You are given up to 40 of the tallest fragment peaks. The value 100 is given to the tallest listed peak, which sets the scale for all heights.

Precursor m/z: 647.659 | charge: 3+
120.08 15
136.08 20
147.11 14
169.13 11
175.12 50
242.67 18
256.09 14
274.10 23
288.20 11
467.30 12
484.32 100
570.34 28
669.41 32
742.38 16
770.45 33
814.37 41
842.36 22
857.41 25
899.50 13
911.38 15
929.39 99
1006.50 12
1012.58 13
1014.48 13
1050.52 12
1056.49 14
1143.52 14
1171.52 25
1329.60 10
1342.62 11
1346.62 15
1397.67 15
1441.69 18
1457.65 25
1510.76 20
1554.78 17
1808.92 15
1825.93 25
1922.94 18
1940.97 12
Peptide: DGTLLLYDLETGQPVLR and a calcium ion in place of two protons (+37.947 Da), position not fixed by the fragments
Match confidence: fairly high, 90%
Measured neutral mass: 1939.955 Da
Ion assignments:
120.08 15 n/a
136.08 20 Y immonium
147.11 14 n/a
169.13 11 n/a
175.12 50 y1+
242.67 18 y4++
256.09 14 b3-H2O+
274.10 23 b3+
288.20 11 y2+
467.30 12 y4-NH3+
484.32 100 y4+
570.34 28 n/a
669.41 32 y6+
742.38 16 n/a
770.45 33 y7+
814.37 41 n/a
842.36 22 n/a
857.41 25 n/a
899.50 13 y8+
911.38 15 b8-H2O+
929.39 99 b8+
1006.50 12 n/a
1012.58 13 y9+
1014.48 13 n/a
1050.52 12 n/a
1056.49 14 n/a
1143.52 14 a10+
1171.52 25 b10+
1329.60 10 n/a
1342.62 11 n/a
1346.62 15 n/a
1397.67 15 n/a
1441.69 18 y12+
1457.65 25 b13+
1510.76 20 n/a
1554.78 17 y13+
1808.92 15 y16-NH3+
1825.93 25 y16+
1922.94 18 n/a
1940.97 12 precursor+

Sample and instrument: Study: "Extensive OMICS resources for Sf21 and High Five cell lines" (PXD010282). Organisms in this study: Spodoptera frugiperda and Trichoplusia ni. The sample: strain: Sf21; material: cells; extract: tryptic peptides, high pH reversed-phase prefractionated; method: MaxQuant Andromeda peak list, HCD FTMS. Proteolysis: trypsin. Fragment peaks have been charge-reduced to 1+ wherever their charge could be determined.